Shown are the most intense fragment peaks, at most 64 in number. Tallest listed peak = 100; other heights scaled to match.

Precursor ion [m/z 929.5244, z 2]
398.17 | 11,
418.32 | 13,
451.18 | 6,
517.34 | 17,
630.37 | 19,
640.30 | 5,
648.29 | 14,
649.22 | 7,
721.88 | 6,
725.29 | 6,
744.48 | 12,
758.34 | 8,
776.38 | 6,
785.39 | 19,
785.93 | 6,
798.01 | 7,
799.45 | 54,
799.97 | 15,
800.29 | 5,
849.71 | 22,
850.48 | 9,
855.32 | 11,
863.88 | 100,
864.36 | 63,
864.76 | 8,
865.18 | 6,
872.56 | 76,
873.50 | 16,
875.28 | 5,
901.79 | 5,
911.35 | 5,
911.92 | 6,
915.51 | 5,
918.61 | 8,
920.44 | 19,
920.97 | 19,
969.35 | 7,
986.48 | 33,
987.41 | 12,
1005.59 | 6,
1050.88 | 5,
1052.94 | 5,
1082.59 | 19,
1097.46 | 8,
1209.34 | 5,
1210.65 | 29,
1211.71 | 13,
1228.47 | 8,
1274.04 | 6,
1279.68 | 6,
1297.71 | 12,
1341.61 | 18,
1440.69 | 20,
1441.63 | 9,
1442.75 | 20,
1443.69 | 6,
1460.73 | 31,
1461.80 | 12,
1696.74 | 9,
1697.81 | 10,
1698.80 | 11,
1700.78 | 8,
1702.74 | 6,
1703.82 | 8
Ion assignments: {"y3": 398.17, "y5": 648.29, "y6": 776.38, "y8": 986.48, "y10": 1228.47, "y11": 1341.61, "y12": 1440.69, "b1": 418.32, "b2": 517.34, "b3": 630.37, "b4": 744.48, "b5": 872.56, "b7": 1082.59, "b8": 1210.65, "b9": 1297.71, "b10": 1460.73, "b11++": 799.45, "b12++": 863.88, "y6-H2O": 758.34, "y8-NH3": 969.35, "y9-NH3": 1097.46, "b9-H2O": 1279.68, "b10-H2O": 1442.75, "parent-H2O++": 920.44, "y5 iso1": 649.22, "b5 iso1": 873.50, "y8 iso1": 987.41, "b8 iso1": 1211.71, "y12 iso1": 1441.63, "b10 iso1": 1461.80}
Top candidate: [TMTpro]-LVLNQPLQSYHEL (0.99)
Molecular formula: C79[13C]7H137N19[15N]2O24
Precursor error: +1.2 ppm
Cleavages seen: 11 of 12
Peptide ends: one end was not made by the enzyme

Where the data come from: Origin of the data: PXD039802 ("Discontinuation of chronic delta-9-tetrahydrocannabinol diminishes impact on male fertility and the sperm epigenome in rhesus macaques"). Taxonomy: Macaca mulatta. Recorded for this sample: run type: fraction series; material: seminal fluid; mixed conditions: pre-THC, moderate THC, heavy THC and post-discontinuation samples plus pooled reference. Digestion was done with trypsin. The mass spectrometer used for acquisition was Orbitrap Fusion. Fragments were measured at unit resolution, so match them within 0.5 m/z.